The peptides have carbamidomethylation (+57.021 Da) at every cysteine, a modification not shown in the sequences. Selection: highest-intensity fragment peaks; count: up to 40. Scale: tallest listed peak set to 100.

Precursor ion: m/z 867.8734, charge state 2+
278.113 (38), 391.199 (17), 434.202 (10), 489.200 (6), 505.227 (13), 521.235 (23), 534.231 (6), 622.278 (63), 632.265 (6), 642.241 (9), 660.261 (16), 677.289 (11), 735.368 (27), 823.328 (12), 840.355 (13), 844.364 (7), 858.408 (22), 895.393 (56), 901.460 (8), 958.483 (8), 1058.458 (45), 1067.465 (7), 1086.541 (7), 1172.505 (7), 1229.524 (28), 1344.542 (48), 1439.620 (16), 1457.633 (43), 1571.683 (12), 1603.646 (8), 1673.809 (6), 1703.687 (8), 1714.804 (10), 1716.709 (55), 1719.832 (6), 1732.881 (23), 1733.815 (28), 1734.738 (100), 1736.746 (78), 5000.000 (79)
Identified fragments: 278.113 = b2; 391.199 = b3; 434.202 = y4; 489.200 = b4-NH3; 521.235 = y5; 622.278 = y6; 660.261 = b6-NH3; 677.289 = b6; 735.368 = y7; 823.328 = b7-NH3; 840.355 = b7; 895.393 = y8; 1058.458 = y9; 1172.505 = y10; 1229.524 = y11; 1344.542 = y12; 1439.620 = y13-H2O; 1457.633 = y13; 1571.683 = y14; 1734.738 = precursor
First choice: YNIDGNYCLTSGSDR
Match probability: 99%
Mods: only the fixed ones
Formula: C71H107N21O28S
Mass error: +0.4 ppm
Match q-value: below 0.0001
Neutral mass: 1733.732 Da

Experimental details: This sample is of Adineta vaga origin. The proteins underwent trypsin digestion. The spectra were recorded on timsTOF Pro.